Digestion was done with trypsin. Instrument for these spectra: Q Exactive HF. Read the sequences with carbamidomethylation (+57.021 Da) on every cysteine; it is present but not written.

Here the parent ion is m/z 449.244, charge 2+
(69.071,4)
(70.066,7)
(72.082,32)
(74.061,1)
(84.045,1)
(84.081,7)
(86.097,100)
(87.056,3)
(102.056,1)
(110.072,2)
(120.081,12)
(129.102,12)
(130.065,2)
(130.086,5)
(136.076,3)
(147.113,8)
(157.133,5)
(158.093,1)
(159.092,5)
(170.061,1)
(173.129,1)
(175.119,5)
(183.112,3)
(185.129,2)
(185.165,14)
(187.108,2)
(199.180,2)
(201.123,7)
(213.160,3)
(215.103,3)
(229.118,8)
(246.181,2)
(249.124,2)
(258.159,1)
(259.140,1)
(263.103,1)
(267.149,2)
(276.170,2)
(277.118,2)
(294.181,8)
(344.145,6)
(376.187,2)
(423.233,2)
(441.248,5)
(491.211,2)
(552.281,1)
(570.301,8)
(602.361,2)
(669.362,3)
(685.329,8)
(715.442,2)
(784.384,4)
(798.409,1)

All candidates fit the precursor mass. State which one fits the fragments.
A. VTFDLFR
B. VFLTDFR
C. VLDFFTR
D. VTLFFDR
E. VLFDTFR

VLDFFTR, candidate C. A count of matched b and y ions gives 3 for A, 2 for B, 7 for C, 3 for D and 5 for E.

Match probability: 0.99
Peak identities:
72.082 imm V
74.061 imm T
86.097 imm L/I
120.081 imm F
158.093 y1-NH3
175.119 y1
185.165 a2
201.123 int LD-CO
213.160 b2
229.118 int LD
249.124 int FT
258.159 y2-H2O
259.140 y2-NH3
263.103 int DF
276.170 y2
376.187 int LDF
423.233 y3
570.301 y4
685.329 y5
798.409 y6